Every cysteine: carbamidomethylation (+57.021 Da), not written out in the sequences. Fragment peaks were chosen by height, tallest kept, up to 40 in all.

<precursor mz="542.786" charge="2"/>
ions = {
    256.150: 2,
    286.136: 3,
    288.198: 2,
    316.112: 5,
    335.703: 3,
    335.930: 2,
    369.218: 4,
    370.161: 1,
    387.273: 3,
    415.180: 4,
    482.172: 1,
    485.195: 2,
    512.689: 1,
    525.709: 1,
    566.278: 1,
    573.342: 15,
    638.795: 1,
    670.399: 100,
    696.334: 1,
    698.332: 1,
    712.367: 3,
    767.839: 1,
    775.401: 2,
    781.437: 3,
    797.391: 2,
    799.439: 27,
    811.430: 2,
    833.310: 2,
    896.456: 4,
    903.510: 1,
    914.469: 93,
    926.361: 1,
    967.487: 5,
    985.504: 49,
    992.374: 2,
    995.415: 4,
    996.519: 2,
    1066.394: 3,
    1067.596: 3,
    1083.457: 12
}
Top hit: VADEPWVLR
Estimated probability: 0.99
Modifications: none | Theoretical neutral mass: 1083.5713 Da | Explained intensity: 84% | Cleavages seen: 7 of 8 | Measured neutral mass: 1083.557 Da
Assignments: 286.14 (b3) | 288.20 (y2) | 316.11 (ADE internal) | 335.70 (y5^2) | 387.27 (y3) | 415.18 (b4) | 573.34 (y4) | 670.40 (y5) | 781.44 (y6-H2O) | 799.44 (y6) | 896.46 (y7-H2O) | 914.47 (y7) | 967.49 (y8-H2O) | 985.50 (y8)

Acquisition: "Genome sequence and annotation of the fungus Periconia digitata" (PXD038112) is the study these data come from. The sample was obtained from Periconia digitata. The proteins had been digested by trypsin. Mass spectrometer: timsTOF Pro.